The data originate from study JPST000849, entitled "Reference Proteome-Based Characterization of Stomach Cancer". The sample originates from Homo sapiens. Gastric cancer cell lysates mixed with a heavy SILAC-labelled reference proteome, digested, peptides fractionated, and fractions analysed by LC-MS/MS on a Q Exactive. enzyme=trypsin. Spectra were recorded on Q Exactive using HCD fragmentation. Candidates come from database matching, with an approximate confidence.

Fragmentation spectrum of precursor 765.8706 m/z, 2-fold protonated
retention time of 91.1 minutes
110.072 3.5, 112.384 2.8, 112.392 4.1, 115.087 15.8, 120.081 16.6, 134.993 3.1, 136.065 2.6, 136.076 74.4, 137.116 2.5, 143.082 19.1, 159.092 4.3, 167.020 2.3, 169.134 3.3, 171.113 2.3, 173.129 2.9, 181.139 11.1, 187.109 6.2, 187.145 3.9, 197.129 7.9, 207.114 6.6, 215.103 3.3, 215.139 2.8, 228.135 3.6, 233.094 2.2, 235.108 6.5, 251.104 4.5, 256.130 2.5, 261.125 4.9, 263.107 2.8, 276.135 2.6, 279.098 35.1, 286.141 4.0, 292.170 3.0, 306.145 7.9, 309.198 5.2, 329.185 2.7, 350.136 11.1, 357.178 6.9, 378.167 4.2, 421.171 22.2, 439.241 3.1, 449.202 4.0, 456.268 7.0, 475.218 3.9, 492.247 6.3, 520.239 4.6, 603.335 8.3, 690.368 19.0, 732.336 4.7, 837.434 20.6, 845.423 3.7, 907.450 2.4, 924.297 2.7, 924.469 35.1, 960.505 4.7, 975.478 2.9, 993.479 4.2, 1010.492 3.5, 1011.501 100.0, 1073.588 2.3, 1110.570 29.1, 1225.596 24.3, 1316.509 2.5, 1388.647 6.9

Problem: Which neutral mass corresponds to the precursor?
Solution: Neutral mass: 1529.727 Da; formula: (m/z − 1.00728) × 2.

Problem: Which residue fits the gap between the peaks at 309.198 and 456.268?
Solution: The observed gap, 147.070, agrees with the residue mass of phenylalanine (F), 147.068.

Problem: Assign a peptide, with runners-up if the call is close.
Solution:
1. AAYDVSSFSFFQR[+6.0201] (0.99)

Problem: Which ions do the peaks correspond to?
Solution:
- 181.139: y1
- 309.198: y2
- 456.268: y3
- 603.335: y4
- 690.368: y5
- 837.434: y6
- 924.469: y7
- 1011.501: y8
- 1110.570: y9
- 1225.596: y10
- 1388.647: y11
- 143.082: b2
- 306.145: b3
- 421.171: b4
- 520.239: b5
- 292.170: y2-17
- 439.241: y3-17
- 907.450: y7-17
- 115.087: a2
- 492.247: a5
- 187.109: int. VS
- 207.114: int. AY-28
- 215.103: int. DV
- 235.108: int. AY
- 251.104: int. YD-28
- 276.135: int. FQ
- 279.098: int. YD
- 350.136: int. AYD
- 378.167: int. YDV
- 449.202: int. AYDV
- 120.081: imm(F)
- 136.076: imm(Y)

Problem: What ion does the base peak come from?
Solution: The peak at m/z 1011.501 belongs to y8, i.e. the last 8 residues (SSFSFFQR), charge 1+.

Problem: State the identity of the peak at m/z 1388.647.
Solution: m/z 1388.647, ion y11, the last 11 residues (YDVSSFSFFQR), charge 1+.

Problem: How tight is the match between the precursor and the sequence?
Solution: +1.3 ppm, based on a calculated m/z of 765.8696.

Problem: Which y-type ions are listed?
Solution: y1, y2, y3, y4, y5, y6, y7, y8, y9, y10 and y11.